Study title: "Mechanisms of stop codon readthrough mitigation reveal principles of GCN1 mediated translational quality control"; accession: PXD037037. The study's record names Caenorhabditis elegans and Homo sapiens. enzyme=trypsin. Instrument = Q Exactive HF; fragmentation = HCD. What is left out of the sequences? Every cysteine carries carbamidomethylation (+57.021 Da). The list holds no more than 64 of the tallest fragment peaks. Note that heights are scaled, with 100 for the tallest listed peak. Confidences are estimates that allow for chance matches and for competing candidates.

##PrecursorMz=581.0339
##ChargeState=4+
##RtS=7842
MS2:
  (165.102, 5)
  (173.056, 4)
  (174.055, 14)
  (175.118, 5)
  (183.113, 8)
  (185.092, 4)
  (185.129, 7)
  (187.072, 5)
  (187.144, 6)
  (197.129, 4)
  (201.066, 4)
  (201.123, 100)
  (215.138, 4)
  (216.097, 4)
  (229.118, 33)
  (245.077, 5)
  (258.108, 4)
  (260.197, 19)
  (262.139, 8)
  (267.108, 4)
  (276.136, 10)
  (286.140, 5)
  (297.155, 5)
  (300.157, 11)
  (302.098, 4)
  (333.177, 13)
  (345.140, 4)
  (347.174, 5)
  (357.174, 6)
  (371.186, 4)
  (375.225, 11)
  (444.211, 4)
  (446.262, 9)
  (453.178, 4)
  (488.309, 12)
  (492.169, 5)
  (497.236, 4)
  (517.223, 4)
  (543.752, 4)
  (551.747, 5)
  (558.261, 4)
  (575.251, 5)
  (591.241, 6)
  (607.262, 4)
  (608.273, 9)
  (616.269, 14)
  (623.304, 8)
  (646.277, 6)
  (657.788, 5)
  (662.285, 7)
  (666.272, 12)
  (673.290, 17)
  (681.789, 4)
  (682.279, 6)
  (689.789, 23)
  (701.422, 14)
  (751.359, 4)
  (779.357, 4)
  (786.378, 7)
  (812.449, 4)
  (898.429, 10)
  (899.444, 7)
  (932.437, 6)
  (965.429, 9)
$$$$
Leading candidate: TREGNDLYH(ox)EM(ox)IEGGVIDLK
Confidence in the match: 0.60
Neutral mass: 2320.106 Da
Assignments:
b11++: 689.789
y2: 260.197
b6: 673.290
y7: 701.422
b10++: 616.269
y4: 488.309
int(IEG): 300.157
y3: 375.225
b17-NH3++: 965.429
b7: 786.378
int(IEGG): 357.174
b9++: 551.747
y8-H2O: 812.449
b5: 558.261
b10-H2O++: 607.262